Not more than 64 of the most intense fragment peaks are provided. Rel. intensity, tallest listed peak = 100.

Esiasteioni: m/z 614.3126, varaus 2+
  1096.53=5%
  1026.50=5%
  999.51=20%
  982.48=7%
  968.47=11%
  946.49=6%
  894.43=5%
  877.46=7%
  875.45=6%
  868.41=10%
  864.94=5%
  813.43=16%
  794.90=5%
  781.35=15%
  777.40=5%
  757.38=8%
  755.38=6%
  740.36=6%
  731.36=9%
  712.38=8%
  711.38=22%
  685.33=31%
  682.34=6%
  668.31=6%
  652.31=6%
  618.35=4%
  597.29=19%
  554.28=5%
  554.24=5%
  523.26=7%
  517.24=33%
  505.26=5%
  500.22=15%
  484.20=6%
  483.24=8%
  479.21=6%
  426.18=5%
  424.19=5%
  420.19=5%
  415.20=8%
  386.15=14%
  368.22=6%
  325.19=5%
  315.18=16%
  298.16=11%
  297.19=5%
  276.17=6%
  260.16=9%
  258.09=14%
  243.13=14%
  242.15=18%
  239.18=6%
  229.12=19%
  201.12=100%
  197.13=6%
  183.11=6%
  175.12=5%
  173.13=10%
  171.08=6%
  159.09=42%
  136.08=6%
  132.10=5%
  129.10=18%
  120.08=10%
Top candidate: DIWKPAPC(cam)QI (99%)
Modifications: carbamidomethylation on C8; Calculated monoisotopic mass: 1226.6118 Da; Error: -0.9 ppm; Bonds covered: 7 of 9; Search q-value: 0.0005; From protein: Collagen alpha-2(V) chain (COL5A2, P05997); Location: 52-61; Organism: Homo sapiens; Specificity: one end was not made by the enzyme; Residues whose order the peaks leave open: D1-I2, P5-A6
Annotated peaks:
201.12 a2
159.09 imm. W
517.24 y4
685.33 y6
711.38 b6
999.51 y8
229.12 b2
242.15 y2-H2O
315.18 int WK
813.43 y7
500.22 y4-NH3
243.13 y2-NH3
386.15 int PC(cam)Q
258.09 int PC(cam)
968.47 b8
260.16 y2
415.20 b3
982.48 y8-NH3
668.31 y6-NH3
420.19 y3
1096.53 b9
297.19 int KPA
132.10 y1
554.24 int PAPC(cam)Q
426.18 int PAPC(cam)

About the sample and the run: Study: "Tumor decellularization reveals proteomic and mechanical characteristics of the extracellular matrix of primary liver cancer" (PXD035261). Source organism: Homo sapiens. Proteolysis: trypsin. Instrument: Orbitrap Fusion Lumos; fragmentation: HCD.